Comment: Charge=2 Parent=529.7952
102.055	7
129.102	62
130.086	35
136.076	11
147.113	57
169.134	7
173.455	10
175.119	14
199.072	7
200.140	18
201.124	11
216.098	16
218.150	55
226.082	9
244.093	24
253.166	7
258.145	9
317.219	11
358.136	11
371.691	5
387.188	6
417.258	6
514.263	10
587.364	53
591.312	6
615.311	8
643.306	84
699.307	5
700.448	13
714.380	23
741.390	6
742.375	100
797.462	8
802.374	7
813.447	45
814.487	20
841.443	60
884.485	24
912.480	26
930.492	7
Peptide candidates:
1) LRDEEVVAK (firm)
Formula: C45H79N13O16; Calculated mass: 1057.5768 Da; Precursor mass error: -0.9 ppm; Share of listed intensity explained: 72%
Annotated peaks: 102.055 = E immonium; 129.102 = y1-H2O; 130.086 = y1-NH3; 147.113 = y1; 200.140 = y2-H2O; 201.124 = y2-NH3; 218.150 = y2; 253.166 = b2-NH3; 317.219 = y3; 371.691 = b6++; 514.263 = b4; 615.311 = a5; 643.306 = b5; 714.380 = a6; 742.375 = b6; 813.447 = a7; 841.443 = b7; 884.485 = a8; 912.480 = b8

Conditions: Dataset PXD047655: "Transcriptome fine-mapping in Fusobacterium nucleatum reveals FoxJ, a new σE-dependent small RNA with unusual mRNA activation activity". Origin (species): Fusobacterium nucleatum subsp. nucleatum ATCC 23726. Cleaved with trypsin. How were the spectra acquired? On Orbitrap Fusion, using HCD.